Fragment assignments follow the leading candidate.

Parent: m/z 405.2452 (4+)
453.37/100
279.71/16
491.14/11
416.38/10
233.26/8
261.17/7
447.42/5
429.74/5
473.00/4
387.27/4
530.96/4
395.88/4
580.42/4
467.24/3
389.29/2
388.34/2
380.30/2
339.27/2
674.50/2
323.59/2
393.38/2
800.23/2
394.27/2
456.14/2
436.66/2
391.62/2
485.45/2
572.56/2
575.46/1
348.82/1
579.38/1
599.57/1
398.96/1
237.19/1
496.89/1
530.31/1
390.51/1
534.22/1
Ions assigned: {"233.26": "a2", "261.17": "b2", "416.38": "y8++", "447.42": "b4", "453.37": "y13+++", "473.00": "y9++", "491.14": "y14+++", "530.96": "b10++", "674.50": "b6"}
Proposed peptide: FLADKVIASDLGIKK
How sure: confident
PTMs: none | Error: +1.0 ppm | Backbone bonds with an ion: 6 of 14 | Order not fixed by the main ion series: A3-D4, K5-V6, A8-D10, L11-K15

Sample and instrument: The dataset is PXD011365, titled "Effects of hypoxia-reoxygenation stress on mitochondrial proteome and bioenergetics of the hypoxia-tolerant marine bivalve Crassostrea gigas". The analysed material came from Magallana gigas. The proteins were cleaved with trypsin. Fragmentation: CID. Expect fragment mass errors of up to 0.5 m/z.